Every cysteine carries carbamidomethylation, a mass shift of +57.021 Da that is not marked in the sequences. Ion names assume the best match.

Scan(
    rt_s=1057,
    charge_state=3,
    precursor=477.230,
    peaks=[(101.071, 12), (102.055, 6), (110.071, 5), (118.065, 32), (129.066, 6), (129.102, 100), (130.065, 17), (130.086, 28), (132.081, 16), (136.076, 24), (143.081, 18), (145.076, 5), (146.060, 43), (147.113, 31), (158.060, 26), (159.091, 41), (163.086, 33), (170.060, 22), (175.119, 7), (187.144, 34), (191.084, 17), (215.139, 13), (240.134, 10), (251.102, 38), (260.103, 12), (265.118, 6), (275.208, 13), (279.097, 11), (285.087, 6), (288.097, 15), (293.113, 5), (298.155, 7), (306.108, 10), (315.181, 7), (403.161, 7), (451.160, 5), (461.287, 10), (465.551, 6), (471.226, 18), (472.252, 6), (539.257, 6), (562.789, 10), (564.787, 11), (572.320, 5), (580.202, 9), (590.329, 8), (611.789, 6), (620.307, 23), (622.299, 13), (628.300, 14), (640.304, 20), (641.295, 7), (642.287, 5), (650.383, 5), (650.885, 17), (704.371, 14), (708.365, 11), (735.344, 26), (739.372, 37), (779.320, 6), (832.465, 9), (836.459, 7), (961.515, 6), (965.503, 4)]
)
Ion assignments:
147.113  y1
275.208  y2
461.287  y3
590.329  y4
704.371  y5
832.465  y6
961.515  y7
562.789  y8²⁺
620.307  y9²⁺
306.108  b2
642.287  b9²⁺
129.102  y1-H2O
130.086  y1-NH3
572.320  y4-H2O
472.252  y7-H2O²⁺
611.789  y9-NH3²⁺
288.097  b2-H2O
451.160  b3-H2O
580.202  b4-H2O
163.086  a1
471.226  parent-H2O³⁺
102.055  Imm-E
136.076  Imm-Y
159.091  Imm-W
What it could be:
1. W[Trp->Kynurenin]DYEKNEWKK (60%)
Measured neutral mass: 1428.668 Da

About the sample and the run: This one is from Homo sapiens. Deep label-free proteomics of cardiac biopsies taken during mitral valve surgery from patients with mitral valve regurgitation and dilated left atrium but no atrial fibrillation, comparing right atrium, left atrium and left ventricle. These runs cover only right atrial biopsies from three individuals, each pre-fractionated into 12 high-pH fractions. Conditions of this sample: material: right atrium biopsy; clinical group: mitral valve regurgitation; fraction: 5. Cleaved with trypsin. Setup: Q Exactive, HCD.